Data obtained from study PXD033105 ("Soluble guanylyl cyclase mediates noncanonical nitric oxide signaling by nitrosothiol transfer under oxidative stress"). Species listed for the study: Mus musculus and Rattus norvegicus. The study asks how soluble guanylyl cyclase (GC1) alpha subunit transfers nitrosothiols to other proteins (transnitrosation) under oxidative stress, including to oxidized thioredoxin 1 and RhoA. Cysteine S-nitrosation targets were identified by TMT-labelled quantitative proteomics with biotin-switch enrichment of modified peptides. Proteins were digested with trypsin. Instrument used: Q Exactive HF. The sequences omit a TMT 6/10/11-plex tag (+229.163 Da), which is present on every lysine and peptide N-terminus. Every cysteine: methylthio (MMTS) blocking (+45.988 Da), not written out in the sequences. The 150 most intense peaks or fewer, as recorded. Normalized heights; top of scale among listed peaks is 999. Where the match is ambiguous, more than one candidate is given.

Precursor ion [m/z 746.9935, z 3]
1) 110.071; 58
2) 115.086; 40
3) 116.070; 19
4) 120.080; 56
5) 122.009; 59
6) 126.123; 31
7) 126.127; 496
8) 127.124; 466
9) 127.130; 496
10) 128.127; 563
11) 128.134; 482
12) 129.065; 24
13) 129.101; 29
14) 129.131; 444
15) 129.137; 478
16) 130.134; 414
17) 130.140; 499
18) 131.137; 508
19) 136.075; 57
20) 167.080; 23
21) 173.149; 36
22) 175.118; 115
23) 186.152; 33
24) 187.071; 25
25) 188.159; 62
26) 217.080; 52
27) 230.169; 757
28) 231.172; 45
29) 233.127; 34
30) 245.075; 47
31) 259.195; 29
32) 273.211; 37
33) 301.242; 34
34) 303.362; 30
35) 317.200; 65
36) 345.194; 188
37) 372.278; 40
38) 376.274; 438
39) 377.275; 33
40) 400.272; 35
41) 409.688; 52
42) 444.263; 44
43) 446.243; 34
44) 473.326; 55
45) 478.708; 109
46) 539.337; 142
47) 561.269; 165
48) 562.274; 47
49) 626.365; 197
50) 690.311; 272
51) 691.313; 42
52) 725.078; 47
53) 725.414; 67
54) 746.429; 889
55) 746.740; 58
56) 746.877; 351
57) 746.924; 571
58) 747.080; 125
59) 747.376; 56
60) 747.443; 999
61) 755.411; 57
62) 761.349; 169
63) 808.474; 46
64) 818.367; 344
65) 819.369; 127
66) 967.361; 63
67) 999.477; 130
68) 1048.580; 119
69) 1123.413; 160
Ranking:
  SEDEAGCSSVDEESYK	99%
Mods: only the fixed ones | Chemical formula: C85[13C]8H145N19[15N]2O38S2 | Backbone bonds with an ion: 12 of 15 | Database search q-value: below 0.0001
Ions assigned:
230.169 → tag ion
128.127 → reporter ion
131.137 → reporter ion
130.140 → reporter ion
126.127 → reporter ion
127.130 → reporter ion
128.134 → reporter ion
129.137 → reporter ion
127.124 → reporter ion
129.131 → reporter ion
376.274 → y1+
130.134 → reporter ion
818.367 → b6+
690.311 → b4+
626.365 → y3+
761.349 → b5+
561.269 → b3+
1123.413 → b9-H2O+
539.337 → y2+
999.477 → y6+
819.369 → b6+ iso1
317.200 → b1+
967.361 → b7+
136.075 → imm Y
755.411 → y4+
217.080 → int. ES
562.274 → b3+ iso1
245.075 → int. ED
231.172 → tag ion iso1
691.313 → b4+ iso1
446.243 → b2+
377.275 → y1+ iso1
126.123 → reporter ion
129.065 → int. AG